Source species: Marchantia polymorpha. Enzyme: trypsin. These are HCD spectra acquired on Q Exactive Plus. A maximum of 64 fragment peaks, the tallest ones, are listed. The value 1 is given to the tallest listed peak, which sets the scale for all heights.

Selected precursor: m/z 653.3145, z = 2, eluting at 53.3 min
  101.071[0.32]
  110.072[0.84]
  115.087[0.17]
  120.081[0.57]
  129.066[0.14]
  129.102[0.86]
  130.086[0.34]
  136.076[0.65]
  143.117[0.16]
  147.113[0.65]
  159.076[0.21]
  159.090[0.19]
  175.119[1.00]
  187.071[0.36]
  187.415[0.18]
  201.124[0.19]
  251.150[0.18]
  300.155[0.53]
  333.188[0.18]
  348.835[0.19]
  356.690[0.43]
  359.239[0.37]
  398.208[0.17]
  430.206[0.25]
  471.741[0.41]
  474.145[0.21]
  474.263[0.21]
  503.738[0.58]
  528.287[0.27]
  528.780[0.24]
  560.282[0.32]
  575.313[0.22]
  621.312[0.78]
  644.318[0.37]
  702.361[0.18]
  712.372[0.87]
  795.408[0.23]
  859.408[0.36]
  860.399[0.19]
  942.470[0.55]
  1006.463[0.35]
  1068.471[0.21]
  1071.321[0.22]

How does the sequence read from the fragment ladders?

The 2+ precursor ion, m/z 653.3145, has neutral mass 1304.614 Da.

Take water plus a proton (19.018) as the start and read the y series from the C-terminus:
y1 175.119: +156.101 = R
y3 359.239: +184.120 = a gap consistent with A + L/I
y4 474.263: +115.024 = D
y5 575.313: +101.050 = T
y6 712.372: +137.059 = H
y7 859.408: +147.036 = M(+15.99)
y8 1006.463: +147.055 = F
Between the last y ion and the whole peptide (MH+): 299.16 = a gap consistent with L/I + W

b ions, from the N-terminus, starting at a proton (1.007):
b? 187.071: +186.064 = a gap consistent with W, or A + D, or E + G
b? 300.155: +113.084 = L/I

The steps fix <gap 186.064>LFM[Oxidation]HTD<gap 184.120>R, where a mass stands for residues that they leave open. Each L may be isoleucine.

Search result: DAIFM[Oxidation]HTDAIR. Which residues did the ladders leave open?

Gap 186.064 -> DA (186.064)
Gap 184.120 -> AI (184.121)
Its calculated mass is 1304.618 Da, and the precursor gives 1304.614.

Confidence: near certain
Peak annotations:
110.072  imm H
120.081  imm F
159.076  a2+
175.119  y1+
187.071  b2+
300.155  b3+
356.690  y6++
359.239  y3+
398.208  y7-CH4SO++
430.206  y7++
471.741  y8-CH4SO++
474.263  y4+
503.738  y8++
528.287  y9-CH4SO++
560.282  y9++
575.313  y5+
621.312  precursor-CH4SO++
712.372  y6+
795.408  y7-CH4SO+
859.408  y7+
942.470  y8-CH4SO+
1006.463  y8+